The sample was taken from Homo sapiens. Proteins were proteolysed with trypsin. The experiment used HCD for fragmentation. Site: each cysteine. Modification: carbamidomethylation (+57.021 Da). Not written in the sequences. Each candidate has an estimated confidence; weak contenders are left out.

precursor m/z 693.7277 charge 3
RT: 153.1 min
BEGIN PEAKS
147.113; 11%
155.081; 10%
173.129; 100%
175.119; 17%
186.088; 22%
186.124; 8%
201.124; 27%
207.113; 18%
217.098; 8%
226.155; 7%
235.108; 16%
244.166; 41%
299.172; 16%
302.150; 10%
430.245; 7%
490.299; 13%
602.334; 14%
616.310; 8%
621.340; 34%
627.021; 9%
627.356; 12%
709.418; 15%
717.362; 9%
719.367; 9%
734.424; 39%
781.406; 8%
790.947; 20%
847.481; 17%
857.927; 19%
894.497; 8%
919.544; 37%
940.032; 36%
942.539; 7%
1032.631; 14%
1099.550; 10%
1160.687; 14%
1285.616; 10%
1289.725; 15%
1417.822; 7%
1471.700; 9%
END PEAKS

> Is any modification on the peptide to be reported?
No, there is none to report.

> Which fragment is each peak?
175.119 = y1, 490.299 = y4, 621.340 = y5, 734.424 = y6, 919.544 = y8, 1032.631 = y9, 1160.687 = y10, 1289.725 = y11, 1417.822 = y12, 709.418 = y12^2, 790.947 = y13^2, 847.481 = y14^2, 940.032 = y16^2, 627.021 = y16^3, 201.124 = b2, 186.124 = y3-H2O^2, 173.129 = a2, 186.088 = internal-GQ, 299.172 = internal-GQL, 627.356 = y16^3+i

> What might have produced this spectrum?
TVGQLYKEQLGKLMTTLR (0.99)